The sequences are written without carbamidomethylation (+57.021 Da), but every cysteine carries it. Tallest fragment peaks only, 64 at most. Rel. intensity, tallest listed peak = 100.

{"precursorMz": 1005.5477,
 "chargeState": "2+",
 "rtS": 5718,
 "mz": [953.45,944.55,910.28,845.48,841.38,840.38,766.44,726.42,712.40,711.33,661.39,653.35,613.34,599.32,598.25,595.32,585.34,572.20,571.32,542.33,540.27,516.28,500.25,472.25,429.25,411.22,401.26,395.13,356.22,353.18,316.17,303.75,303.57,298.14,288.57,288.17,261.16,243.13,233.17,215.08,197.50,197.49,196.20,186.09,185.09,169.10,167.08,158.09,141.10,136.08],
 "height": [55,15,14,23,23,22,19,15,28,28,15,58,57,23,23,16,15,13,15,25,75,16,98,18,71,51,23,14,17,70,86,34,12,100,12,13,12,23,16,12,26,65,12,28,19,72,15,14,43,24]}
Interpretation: NADPAELELIVPSPAFILT, probability 0.90
Calculated monoisotopic mass: 2009.0721 Da; Precursor mass error: +4.3 ppm; Bond coverage: 8 of 18; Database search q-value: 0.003; Precursor neutral mass: 2009.081 Da; Specificity: one end was not made by the enzyme
Fragment assignments:
661.39 → y6+
845.48 → y8+
944.55 → y9+
186.09 → b2+
598.25 → b6+
711.33 → b7+
840.38 → b8+
953.45 → b9+
158.09 → a2+
841.38 → b8+ isotope

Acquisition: The sample was sourced from Equus caballus. Conditions of this sample: material: dental pulp of cheek tooth; extract: guanidine hydrochloride extract. Protein digestion was performed with trypsin. The experiment used Q Exactive HF as its mass spectrometer.